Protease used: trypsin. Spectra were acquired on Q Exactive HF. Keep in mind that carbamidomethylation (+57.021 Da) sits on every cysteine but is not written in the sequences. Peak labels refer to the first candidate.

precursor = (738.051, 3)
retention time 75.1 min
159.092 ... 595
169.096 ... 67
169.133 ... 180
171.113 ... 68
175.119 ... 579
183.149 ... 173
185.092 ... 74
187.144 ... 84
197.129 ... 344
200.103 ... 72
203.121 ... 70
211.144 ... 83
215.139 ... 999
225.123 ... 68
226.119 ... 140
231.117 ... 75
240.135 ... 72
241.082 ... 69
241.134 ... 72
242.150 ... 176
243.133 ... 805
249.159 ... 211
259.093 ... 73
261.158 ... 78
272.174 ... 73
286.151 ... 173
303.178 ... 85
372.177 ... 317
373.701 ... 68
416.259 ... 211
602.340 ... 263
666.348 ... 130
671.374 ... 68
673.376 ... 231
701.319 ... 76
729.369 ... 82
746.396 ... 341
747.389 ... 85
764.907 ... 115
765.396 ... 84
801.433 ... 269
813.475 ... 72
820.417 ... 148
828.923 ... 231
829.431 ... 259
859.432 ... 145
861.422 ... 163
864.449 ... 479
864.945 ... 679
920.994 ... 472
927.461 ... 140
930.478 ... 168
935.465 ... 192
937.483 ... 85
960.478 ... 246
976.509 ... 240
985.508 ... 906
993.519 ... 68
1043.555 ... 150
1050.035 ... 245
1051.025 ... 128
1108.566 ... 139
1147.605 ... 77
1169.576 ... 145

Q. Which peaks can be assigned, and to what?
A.
y1: 175.119
y2: 303.178
y3: 416.259
y4: 602.340
y5: 673.376
y6: 801.433
y7: 930.478
y8: 1043.555
y11(2+): 729.369
y12(2+): 764.907
y13(2+): 828.923
y14(2+): 864.449
y15(2+): 920.994
y16(2+): 985.508
y17(2+): 1050.035
b2: 243.133
b3: 372.177
b10: 1169.576
y2-NH3: 286.151
y13-NH3(2+): 820.417
y16-H2O(2+): 976.509
b2-H2O: 225.123
b6-H2O: 666.348
a2: 215.139
internal AQ: 200.103
internal EE-H2O: 241.082
internal IQ: 242.150
internal EE: 259.093
imm W: 159.092
y13(2+) M+1: 829.431
y14(2+) M+1: 864.945

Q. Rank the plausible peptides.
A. LEELAQAREELEQAWIQR (prob. 0.99)

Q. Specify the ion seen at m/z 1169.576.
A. Peak m/z 1169.576 -> b10: the first 10 residues (LEELAQAREE), charge 1+.

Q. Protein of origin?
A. SH3 domain-containing protein (DPMN_194384, A0A9D3XYY4), residues 1073 to 1090 (other genes whose proteins hold it: 1).